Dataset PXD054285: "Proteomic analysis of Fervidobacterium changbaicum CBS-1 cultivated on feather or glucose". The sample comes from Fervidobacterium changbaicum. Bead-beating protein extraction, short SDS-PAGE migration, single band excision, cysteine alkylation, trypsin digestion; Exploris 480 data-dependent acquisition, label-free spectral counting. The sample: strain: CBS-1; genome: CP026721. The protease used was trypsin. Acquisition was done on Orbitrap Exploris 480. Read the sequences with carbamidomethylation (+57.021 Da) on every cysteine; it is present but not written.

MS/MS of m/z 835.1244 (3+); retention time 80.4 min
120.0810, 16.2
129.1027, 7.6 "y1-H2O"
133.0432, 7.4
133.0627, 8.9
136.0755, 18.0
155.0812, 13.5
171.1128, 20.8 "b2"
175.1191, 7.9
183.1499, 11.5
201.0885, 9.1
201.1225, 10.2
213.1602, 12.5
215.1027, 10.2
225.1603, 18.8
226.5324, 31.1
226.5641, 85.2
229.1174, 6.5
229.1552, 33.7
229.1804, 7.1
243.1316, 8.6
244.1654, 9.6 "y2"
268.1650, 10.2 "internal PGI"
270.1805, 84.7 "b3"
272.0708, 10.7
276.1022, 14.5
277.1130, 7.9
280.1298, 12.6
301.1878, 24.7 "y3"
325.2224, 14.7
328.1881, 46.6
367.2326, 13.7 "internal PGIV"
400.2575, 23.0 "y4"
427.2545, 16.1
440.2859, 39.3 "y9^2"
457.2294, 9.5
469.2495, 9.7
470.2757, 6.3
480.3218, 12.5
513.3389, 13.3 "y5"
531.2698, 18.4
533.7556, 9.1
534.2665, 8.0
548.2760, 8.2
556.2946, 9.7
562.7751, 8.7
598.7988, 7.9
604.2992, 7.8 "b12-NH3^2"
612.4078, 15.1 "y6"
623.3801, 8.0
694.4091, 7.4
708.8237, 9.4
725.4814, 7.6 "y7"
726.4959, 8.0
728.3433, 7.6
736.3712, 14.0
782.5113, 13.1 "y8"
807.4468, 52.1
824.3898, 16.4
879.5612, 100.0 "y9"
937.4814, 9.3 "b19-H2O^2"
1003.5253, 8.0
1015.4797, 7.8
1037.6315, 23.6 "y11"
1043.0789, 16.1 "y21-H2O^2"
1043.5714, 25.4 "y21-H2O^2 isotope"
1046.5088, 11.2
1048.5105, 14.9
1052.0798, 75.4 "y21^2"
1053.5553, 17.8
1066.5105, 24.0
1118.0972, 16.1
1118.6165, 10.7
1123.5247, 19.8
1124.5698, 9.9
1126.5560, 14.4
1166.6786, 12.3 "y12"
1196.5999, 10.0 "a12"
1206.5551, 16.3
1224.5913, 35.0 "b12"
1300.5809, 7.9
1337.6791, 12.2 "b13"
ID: LGVMPPVRDSGDLEGTPGIVIVGPK [0.50]; else LGVMPPVRDSGDIEGTPGIVIVGPK [0.50]
Leucine and isoleucine cannot be told apart here.
Measured neutral mass: 2502.351 Da